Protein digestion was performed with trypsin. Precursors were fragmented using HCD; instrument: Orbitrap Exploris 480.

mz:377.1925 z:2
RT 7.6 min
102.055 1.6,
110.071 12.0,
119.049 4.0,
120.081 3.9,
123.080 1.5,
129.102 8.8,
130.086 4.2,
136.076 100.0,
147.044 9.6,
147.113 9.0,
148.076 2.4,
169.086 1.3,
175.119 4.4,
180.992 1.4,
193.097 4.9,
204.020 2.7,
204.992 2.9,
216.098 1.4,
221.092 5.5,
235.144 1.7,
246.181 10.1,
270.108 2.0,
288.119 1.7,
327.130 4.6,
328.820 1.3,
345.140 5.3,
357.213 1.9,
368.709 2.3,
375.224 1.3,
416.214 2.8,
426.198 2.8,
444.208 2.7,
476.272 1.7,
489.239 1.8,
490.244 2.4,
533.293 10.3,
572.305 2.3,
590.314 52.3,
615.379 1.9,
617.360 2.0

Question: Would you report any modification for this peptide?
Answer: No reportable modification.

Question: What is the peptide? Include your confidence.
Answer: YGGTEVK (99%)

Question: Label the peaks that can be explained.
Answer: imm. Y = 136.076, y6 = 590.314, y5 = 533.293, y2 = 246.181, y1 = 147.113, y1-H2O = 129.102, b2 = 221.092, int(GGTE) = 345.140, a2 = 193.097, y1-NH3 = 130.086, y6-H2O = 572.305, int(GTE-H2O) = 270.108, y3-H2O = 357.213, int(GTE) = 288.119, y4 = 476.272, imm. E = 102.055, int(GGT) = 216.098, y3 = 375.224

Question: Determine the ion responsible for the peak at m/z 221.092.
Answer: At m/z 221.092 the ion is b2, which denotes the first 2 residues (YG), charge 1+.